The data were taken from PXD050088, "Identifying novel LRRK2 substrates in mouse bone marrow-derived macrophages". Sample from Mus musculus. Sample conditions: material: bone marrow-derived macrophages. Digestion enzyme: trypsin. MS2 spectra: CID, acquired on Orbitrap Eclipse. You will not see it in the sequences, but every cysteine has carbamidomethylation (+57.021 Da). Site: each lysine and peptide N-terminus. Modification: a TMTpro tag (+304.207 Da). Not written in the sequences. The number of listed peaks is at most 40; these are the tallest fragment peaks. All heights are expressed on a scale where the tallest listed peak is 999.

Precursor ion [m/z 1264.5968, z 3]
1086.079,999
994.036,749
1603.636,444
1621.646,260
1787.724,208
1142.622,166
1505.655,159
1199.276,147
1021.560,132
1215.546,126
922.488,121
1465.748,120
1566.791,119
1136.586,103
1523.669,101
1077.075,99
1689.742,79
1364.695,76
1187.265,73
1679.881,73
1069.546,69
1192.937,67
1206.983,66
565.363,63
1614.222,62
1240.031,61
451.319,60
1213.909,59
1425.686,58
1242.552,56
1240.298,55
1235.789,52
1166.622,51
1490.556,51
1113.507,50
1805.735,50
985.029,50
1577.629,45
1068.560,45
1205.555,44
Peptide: HS[+79.9663]SGEQETS[+79.9663]TLPSPPLLTTVEDVNQDNK
Assignment confidence: 20%
Alternatives: HSS[+79.9663]GEQETS[+79.9663]TLPSPPLLTTVEDVNQDNK [15%]; HS[+79.9663]S[+79.9663]GEQETSTLPSPPLLTTVEDVNQDNK [15%]; HS[+79.9663]SGEQET[+79.9663]STLPSPPLLTTVEDVNQDNK [10%]
Fragment assignments for the first candidate:
1086.079 → y17²⁺
994.036 → y15²⁺
1603.636 → b11-H2O
1621.646 → b11
1787.724 → b13-H2O
1142.622 → y18²⁺
1021.560 → y6
922.488 → y5
1465.748 → y10
1566.791 → y11
1136.586 → y7
1523.669 → b11-H3PO4
1077.075 → y17-H2O²⁺
1364.695 → y9
1679.881 → y12
565.363 → y2
1614.222 → b26²⁺
451.319 → y1
1490.556 → b10-H2O
1113.507 → b17²⁺
1805.735 → b13
985.029 → y15-H2O²⁺
1205.555 → b19-H2O²⁺